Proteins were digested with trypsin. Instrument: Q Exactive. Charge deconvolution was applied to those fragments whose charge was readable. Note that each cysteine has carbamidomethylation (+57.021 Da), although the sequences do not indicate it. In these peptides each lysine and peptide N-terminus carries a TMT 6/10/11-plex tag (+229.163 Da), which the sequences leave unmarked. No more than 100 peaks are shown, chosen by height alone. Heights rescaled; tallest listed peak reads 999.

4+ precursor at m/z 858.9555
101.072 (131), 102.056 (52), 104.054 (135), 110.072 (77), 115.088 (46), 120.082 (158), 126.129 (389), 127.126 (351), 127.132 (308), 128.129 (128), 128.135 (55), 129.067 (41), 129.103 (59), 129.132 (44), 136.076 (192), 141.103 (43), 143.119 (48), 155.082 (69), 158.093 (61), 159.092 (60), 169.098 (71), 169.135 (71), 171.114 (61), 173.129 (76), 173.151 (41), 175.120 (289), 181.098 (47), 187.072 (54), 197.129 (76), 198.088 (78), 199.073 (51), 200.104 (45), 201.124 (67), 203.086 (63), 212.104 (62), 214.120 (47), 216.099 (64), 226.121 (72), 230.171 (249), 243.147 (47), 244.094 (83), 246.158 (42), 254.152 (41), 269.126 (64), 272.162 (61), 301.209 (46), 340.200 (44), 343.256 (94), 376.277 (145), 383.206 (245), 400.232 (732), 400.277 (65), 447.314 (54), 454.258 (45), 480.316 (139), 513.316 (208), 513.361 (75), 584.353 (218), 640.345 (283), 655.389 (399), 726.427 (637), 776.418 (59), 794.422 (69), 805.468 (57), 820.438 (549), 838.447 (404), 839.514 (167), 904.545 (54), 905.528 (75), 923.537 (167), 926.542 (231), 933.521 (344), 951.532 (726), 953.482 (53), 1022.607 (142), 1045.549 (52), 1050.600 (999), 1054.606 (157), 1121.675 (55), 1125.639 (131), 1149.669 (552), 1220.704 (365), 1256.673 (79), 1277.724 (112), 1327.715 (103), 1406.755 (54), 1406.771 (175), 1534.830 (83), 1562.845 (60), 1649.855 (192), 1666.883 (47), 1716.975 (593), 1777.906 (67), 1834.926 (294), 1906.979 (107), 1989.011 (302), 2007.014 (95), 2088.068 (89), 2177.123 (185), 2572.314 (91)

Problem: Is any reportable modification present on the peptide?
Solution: None to report.

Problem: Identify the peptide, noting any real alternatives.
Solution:
- IHCPTLVVAGEQDQGATVAMAQSIAAAIPGAR	very strong

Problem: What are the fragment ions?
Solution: 101.07 [immonium Q]; 102.06 [immonium E]; 104.05 [immonium M]; 110.07 [immonium H]; 126.13 [reporter ion]; 127.13 [reporter ion]; 127.13 [reporter ion]; 128.13 [reporter ion]; 128.14 [reporter ion]; 129.07 [internal AG]; 129.13 [reporter ion]; 143.12 [internal VA-CO]; 155.08 [internal PG]; 158.09 [y(1)-NH3]; 171.11 [internal VA]; 173.13 [internal TV-CO]; 175.12 [y(1)]; 187.07 [internal GE]; 198.09 [internal QS-H2O]; 200.10 [internal AQ]; 201.12 [internal TV]; 203.09 [internal AM]; 214.12 [internal AAA]; 216.10 [internal QS]; 226.12 [internal PGA]; 230.17 [whole tag]; 244.09 [internal QD]; 246.16 [y(2)]; 254.15 [internal ATV-H2O]; 272.16 [internal ATV]; 343.26 [b(1)]; 383.21 [y(4)-NH3]; 400.23 [y(4)]; 480.32 [b(2)]; 513.32 [y(5)]; 584.35 [y(6)]; 640.35 [b(3)]; 655.39 [y(7)]; 726.43 [y(8)]; 820.44 [b(5)-H2O]; 838.45 [b(5)]; 839.51 [y(9)]; 923.54 [a(6)]; 926.54 [y(10)]; 933.52 [b(6)-H2O]; 951.53 [b(6)]; 953.48 [b(16)++]; 1022.61 [a(7)]; 1050.60 [b(7)]; 1054.61 [y(11)]; 1121.68 [a(8)]; 1125.64 [y(12)]; 1149.67 [b(8)]; 1220.70 [b(9)]; 1256.67 [y(13)]; 1277.72 [b(10)]; 1327.72 [y(14)]; 1406.77 [b(11)]; 1534.83 [b(12)]; 1649.86 [b(13)]; 1777.91 [b(14)]; 1834.93 [b(15)]; 1989.01 [b(17)-H2O]; 2007.01 [b(17)]; 2088.07 [b(18)-H2O]; 2177.12 [b(19)]

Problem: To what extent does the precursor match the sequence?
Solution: Expected m/z 858.9537; deviation +2.1 ppm.

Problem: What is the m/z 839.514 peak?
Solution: m/z 839.514 is y(9): the last 9 residues (IAAAIPGAR), charge 1+.